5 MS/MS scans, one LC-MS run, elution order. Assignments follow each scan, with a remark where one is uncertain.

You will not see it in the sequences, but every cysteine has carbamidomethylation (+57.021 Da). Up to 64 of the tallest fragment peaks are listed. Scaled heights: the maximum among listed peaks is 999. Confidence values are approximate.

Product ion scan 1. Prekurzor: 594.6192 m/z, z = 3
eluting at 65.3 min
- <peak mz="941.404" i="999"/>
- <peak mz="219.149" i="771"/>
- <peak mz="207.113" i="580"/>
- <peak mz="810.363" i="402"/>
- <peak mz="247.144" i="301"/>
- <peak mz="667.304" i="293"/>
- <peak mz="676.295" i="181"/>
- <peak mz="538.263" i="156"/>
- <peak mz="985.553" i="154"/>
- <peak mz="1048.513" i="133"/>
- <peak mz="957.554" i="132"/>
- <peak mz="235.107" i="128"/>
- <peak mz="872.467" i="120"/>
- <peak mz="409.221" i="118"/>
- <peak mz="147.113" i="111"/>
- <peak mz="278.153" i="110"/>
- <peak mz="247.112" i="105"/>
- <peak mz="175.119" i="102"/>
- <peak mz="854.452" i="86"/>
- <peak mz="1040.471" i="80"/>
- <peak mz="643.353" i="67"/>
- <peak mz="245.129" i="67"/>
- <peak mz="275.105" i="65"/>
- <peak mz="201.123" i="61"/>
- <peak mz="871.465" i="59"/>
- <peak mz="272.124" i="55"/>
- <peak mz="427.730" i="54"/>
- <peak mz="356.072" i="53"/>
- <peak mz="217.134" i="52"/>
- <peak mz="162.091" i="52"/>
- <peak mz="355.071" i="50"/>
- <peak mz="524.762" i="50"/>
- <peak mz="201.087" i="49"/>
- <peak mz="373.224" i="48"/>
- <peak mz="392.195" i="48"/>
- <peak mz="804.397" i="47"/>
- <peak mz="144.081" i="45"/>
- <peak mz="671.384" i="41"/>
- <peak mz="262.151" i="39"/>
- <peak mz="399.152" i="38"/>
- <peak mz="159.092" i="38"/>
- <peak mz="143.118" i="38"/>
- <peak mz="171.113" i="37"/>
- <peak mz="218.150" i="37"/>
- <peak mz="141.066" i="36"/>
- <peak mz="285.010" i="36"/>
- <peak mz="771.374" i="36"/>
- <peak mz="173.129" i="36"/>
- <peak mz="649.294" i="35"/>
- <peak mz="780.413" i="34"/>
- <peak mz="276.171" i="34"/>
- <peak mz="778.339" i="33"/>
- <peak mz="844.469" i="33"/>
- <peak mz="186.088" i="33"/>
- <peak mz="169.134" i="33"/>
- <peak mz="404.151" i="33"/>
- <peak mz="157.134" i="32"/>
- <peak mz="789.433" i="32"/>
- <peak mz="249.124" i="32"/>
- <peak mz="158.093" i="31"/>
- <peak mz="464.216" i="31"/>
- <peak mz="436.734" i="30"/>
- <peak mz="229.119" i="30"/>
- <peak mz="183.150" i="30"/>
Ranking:
  SFEAAVEPFKPDADMK (80%)
Annotation: y1 at 147.113, y2 at 278.153, y4 at 464.216, y6 at 676.295, y7 at 804.397, y9 at 1048.513, y9²⁺ at 524.762, b2 at 235.107, a2 at 207.113

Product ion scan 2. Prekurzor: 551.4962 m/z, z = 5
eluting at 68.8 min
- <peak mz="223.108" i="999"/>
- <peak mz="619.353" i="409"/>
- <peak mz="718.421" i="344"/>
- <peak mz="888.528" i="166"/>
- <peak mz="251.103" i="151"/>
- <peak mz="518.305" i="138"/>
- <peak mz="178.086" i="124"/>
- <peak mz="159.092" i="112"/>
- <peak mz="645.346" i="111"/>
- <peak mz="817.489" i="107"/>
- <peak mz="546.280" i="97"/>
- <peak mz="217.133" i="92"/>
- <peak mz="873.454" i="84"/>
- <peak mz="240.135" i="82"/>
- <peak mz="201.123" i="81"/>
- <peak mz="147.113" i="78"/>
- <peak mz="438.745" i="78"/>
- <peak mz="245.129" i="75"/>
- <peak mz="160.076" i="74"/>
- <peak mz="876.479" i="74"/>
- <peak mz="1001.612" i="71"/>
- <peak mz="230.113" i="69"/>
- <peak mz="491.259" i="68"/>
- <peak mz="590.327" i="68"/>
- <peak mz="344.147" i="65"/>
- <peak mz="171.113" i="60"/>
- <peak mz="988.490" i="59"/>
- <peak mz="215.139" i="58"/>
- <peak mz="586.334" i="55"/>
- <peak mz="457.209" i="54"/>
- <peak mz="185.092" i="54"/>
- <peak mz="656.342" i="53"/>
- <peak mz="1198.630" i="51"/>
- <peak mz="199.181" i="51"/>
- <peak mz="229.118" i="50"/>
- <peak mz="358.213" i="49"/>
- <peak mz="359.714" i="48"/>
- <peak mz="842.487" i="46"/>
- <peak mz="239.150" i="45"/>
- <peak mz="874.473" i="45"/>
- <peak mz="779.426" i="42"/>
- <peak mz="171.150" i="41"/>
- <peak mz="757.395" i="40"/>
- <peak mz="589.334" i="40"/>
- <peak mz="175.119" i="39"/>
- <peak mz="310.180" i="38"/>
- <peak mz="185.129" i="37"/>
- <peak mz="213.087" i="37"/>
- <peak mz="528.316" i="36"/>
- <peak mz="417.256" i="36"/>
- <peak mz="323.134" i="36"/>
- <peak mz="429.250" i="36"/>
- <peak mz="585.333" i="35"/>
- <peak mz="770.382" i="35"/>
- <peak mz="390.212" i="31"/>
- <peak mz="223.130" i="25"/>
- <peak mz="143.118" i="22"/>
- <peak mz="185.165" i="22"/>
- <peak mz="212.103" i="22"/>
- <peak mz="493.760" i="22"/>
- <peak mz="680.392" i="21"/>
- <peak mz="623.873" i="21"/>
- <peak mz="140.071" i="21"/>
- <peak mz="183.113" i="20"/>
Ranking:
  SYETQKPPFDAKNPFLAVVTTNRK with an M+2 precursor (90%)
Intensity explained: 62%
Annotation: y1 at 147.113, y3 at 417.256, y4 at 518.305, y5 at 619.353, y5²⁺ at 310.180, y6 at 718.421, y6²⁺ at 359.714, y7 at 817.489, y8 at 888.528, y9 at 1001.612, y12²⁺ at 680.392, b2 at 251.103, a2 at 223.108, internal-AV-CO at 143.118, internal-AV at 171.113, internal-VT-H2O at 183.113, internal-LA at 185.129, internal-VT at 201.123, internal-NP at 212.103, internal-PF-CO at 217.133, internal-TQ at 230.113, internal-PF at 245.129, internal-PFL at 358.213, internal-PFLA at 429.250, internal-PPFD at 457.209, internal-PFLAV at 528.316, internal-PPFDAK at 656.342

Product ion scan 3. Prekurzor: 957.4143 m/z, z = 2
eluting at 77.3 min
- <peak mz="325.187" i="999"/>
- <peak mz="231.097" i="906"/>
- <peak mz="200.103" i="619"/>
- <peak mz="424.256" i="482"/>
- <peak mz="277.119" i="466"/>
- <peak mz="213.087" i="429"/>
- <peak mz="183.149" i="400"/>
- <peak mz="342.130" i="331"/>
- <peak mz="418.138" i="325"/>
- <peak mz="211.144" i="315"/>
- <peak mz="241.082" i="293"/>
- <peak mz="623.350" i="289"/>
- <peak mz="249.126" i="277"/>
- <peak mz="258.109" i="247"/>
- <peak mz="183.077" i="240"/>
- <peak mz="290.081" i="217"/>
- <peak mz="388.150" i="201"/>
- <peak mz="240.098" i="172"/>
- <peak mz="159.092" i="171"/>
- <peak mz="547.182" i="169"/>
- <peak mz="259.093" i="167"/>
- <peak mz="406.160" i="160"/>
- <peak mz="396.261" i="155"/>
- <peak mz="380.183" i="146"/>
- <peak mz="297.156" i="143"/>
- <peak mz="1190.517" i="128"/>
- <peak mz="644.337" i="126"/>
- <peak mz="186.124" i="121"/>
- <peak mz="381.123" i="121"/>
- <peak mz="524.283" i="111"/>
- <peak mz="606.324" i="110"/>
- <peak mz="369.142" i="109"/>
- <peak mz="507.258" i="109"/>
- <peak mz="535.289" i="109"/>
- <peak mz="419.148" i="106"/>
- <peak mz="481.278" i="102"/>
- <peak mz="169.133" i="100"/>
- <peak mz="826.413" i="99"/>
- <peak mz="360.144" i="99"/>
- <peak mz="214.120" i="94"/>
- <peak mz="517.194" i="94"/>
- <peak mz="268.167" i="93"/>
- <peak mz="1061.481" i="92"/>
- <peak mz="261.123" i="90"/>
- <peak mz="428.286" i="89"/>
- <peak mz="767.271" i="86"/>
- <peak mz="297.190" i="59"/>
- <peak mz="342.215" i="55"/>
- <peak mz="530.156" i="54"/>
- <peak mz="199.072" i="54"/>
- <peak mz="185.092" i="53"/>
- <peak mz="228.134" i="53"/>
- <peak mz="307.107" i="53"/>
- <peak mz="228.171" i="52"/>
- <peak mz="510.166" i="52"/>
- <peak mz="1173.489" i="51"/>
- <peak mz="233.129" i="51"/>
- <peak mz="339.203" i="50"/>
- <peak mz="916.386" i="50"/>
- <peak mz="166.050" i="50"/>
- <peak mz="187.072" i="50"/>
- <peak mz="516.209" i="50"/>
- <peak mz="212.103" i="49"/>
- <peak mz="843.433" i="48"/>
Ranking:
  AQPLNVGYCEQEFEET (85%)
Precursor error: -0.4 ppm; Intensity explained: 49%
Annotation: b2 at 200.103, b3 at 297.156, b5 at 524.283, b6 at 623.350, b8 at 843.433, y2-H2O at 231.097, y3-H2O at 360.144, b2-NH3 at 183.077, b5-NH3 at 507.258, b6-NH3 at 606.324, b8-NH3 at 826.413, internal-PLN at 325.187, internal-QPL at 339.203, internal-GYC at 381.123, internal-EFE-H2O at 388.150, internal-EFE at 406.160, internal-CEQ at 418.138, internal-PLNV at 424.256, internal-PLNVG at 481.278, internal-GYCE at 510.166, internal-CEQE at 547.182, internal-PLNVGY at 644.337

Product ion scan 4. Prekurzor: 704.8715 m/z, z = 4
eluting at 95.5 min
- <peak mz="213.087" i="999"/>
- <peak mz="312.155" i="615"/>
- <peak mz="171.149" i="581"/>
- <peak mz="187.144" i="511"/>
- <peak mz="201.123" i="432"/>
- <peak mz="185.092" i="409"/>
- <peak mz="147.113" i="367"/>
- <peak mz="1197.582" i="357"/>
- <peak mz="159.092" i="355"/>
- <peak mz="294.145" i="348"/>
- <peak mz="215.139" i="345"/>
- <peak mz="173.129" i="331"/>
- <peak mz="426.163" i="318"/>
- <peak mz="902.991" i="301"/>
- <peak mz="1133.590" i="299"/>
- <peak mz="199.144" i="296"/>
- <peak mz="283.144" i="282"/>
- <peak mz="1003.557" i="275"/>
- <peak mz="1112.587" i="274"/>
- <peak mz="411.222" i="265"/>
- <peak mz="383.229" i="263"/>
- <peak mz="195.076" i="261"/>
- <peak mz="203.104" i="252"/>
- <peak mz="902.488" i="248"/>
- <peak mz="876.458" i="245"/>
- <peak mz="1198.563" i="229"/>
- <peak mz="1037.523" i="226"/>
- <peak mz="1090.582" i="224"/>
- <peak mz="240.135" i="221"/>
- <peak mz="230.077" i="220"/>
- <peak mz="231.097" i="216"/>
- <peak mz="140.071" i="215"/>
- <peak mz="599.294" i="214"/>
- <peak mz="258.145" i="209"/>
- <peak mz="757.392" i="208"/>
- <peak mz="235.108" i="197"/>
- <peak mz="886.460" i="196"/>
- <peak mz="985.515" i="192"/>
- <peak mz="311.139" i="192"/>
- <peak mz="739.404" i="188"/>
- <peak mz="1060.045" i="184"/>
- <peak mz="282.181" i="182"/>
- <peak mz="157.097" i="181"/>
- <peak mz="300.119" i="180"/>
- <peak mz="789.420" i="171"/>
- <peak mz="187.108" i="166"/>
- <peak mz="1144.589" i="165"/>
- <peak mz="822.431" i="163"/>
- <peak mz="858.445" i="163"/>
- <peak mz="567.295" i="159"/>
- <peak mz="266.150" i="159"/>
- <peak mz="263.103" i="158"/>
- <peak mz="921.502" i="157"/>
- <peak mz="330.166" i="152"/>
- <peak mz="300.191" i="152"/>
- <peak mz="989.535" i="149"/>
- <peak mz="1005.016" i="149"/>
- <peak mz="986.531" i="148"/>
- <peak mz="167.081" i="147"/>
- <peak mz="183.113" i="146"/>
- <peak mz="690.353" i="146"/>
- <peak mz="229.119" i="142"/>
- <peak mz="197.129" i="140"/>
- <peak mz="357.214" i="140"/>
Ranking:
  ETVVVTLFSRTPTVSPDVM(ox)WMFKK with an M+2 precursor (70%)
  ETVVVTLFSRTPTVSPDVMWM(ox)FKK with an M+2 precursor (15%)
Positional isomers that this scan does not fully resolve.
Annotation for the first candidate: y1 at 147.113, y5 at 739.404, y9 at 1197.582, y9²⁺ at 599.294, b2 at 231.097, b3 at 330.166, y6-CH4SO at 822.431, y7-CH4SO at 921.502, y9-CH4SO at 1133.590, y9-CH4SO²⁺ at 567.295, b2-H2O at 213.087, b3-H2O at 312.155, b4-H2O at 411.222, a2 at 203.104, internal-TVV-H2O at 282.181, internal-SPD at 300.119, internal-TVV at 300.191, imm. W at 159.092

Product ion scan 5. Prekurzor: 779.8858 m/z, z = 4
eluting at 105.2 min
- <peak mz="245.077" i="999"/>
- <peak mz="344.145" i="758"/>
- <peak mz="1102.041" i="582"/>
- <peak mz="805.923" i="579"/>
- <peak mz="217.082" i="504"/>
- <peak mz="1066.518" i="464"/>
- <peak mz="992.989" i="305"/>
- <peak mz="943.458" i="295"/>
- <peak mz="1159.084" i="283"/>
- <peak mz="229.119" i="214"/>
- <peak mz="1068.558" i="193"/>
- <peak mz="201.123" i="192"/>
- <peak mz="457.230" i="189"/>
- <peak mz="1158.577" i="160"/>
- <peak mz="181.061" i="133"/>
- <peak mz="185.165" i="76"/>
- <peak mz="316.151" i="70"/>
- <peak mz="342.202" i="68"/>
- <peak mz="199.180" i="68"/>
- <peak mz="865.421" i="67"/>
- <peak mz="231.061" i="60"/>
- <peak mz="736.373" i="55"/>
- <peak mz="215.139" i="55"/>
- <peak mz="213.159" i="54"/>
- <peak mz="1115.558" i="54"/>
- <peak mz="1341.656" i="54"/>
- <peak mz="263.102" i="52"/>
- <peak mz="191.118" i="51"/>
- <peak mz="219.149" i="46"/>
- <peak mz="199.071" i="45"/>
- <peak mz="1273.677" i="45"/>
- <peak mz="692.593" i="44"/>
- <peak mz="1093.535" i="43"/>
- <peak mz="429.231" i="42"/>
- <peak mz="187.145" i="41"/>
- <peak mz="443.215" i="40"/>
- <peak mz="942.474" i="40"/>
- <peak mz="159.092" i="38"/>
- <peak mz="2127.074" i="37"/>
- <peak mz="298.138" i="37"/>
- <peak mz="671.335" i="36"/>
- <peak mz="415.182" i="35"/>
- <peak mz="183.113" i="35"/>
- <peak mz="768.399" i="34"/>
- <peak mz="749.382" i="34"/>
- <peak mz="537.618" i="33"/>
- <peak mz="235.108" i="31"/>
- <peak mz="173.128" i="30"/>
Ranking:
  DEVLDDLLAFVCDIRPEIHENYRLNG with an M+1 precursor (99%)
Intensity explained: 85%
Annotation: y6 at 736.373, y7 at 865.421, y9 at 1115.558, y11 at 1341.656, y11²⁺ at 671.335, y12²⁺ at 749.382, y13²⁺ at 805.923, y13³⁺ at 537.618, y15²⁺ at 943.458, y16²⁺ at 992.989, y17²⁺ at 1066.518, y18²⁺ at 1102.041, y19²⁺ at 1158.577, b2 at 245.077, b3 at 344.145, b4 at 457.230, y18-NH3²⁺ at 1093.535, a2 at 217.082, a3 at 316.151, a4 at 429.231, internal-VL-CO at 185.165, internal-EV-CO at 201.123, internal-VL at 213.159, internal-EV at 229.119, internal-DD at 231.061, internal-EVL at 342.202, internal-VLDD at 443.215, y19²⁺ M+1 at 1159.084

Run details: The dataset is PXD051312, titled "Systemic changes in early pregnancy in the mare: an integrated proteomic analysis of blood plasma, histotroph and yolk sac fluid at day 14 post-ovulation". Source organism: Equus caballus. The study examines systemic proteome changes in early equine pregnancy by comparing blood plasma from pregnant and non-pregnant Thoroughbred mares at day 14 after ovulation. Plasma results were aligned with proteomes of uterine fluid (histotroph) and conceptus yolk sac fluid from 14-day pregnant mares. Digestion protease: trypsin. MS/MS fragmentation: HCD.